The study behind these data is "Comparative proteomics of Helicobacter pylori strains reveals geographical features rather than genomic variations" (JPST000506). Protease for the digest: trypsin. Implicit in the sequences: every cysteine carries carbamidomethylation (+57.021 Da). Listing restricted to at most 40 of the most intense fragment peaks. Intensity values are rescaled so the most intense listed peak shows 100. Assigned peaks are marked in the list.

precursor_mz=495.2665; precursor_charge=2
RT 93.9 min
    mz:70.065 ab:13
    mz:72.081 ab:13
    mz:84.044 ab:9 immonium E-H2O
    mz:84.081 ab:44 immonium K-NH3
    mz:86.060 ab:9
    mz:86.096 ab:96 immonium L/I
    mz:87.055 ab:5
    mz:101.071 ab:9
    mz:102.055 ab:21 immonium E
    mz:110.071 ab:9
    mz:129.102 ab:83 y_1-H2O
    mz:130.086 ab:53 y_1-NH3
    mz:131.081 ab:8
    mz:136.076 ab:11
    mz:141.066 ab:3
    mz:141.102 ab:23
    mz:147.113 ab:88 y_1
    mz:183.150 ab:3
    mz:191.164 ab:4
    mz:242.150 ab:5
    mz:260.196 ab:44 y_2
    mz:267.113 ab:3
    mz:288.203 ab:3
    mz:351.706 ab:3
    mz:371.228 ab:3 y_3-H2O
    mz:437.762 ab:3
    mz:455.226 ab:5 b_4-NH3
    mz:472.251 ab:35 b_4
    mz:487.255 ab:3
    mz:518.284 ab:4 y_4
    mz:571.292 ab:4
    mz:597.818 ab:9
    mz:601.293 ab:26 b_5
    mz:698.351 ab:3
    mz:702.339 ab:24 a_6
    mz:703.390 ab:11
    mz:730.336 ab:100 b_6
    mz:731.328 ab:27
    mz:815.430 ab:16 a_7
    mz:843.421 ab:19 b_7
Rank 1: RLSDEEIK - 70%